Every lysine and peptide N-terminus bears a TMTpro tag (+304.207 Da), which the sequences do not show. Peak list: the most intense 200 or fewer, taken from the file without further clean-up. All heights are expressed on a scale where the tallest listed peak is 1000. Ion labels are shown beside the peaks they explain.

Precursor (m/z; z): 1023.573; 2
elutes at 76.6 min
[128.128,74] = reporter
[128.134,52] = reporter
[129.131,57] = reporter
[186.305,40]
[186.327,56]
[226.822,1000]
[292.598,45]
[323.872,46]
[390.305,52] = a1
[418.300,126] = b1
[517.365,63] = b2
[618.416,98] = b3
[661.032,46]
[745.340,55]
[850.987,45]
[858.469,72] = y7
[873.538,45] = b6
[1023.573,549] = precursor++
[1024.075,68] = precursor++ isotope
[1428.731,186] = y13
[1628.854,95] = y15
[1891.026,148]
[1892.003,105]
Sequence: IVTPGTISDEALLQER, fairly confident
Modifications: only the fixed ones
Formula: C83[13C]7H153N21[15N]2O30
Monoisotopic mass: 2045.1329 Da
Matched intensity: 49%
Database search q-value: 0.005

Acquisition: Proteolysis: trypsin. Instrument of acquisition: Orbitrap Fusion Lumos.